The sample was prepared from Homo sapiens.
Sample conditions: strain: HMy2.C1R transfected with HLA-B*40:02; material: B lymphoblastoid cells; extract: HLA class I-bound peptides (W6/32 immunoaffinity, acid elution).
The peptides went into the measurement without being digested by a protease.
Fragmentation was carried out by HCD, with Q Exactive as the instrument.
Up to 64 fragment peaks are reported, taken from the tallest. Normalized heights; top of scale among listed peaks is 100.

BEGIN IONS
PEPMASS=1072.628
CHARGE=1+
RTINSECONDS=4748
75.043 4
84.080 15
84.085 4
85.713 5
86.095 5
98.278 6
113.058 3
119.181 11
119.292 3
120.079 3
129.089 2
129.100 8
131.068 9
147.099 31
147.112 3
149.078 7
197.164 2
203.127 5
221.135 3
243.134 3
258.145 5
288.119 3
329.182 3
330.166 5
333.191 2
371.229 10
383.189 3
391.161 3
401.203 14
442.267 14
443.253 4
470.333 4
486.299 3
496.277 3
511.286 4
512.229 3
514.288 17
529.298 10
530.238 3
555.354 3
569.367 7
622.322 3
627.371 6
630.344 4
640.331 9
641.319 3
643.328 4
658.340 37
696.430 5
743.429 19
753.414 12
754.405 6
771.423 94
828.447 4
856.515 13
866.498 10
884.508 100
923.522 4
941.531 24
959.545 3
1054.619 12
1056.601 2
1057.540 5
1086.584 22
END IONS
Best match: KEIASEIIGL
Reliability: 0.99
Mods: none
Molecular formula: C48H85N11O16
Bond coverage: 8 of 9
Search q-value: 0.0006
Source protein: Fanconi anemia group I protein (FANCI, Q9NVI1)
Residues: 83-92
Stretches of unproven order: K1-E2
Annotation: 84.080: Imm-K-NH3; 86.095: Imm-L/I; 243.134: internal-EI; 258.145: b2; 288.119: internal-ASE; 330.166: internal-SEI; 371.229: b3; 401.203: internal-EIAS; 442.267: b4; 443.253: internal-SEII; 511.286: b5-H2O; 529.298: b5; 630.344: a6; 640.331: b6-H2O; 641.319: b6-NH3; 658.340: b6; 743.429: a7; 753.414: b7-H2O; 754.405: b7-NH3; 771.423: b7; 856.515: a8; 866.498: b8-H2O; 884.508: b8; 923.522: b9-H2O; 941.531: b9; 1054.619: p-H2O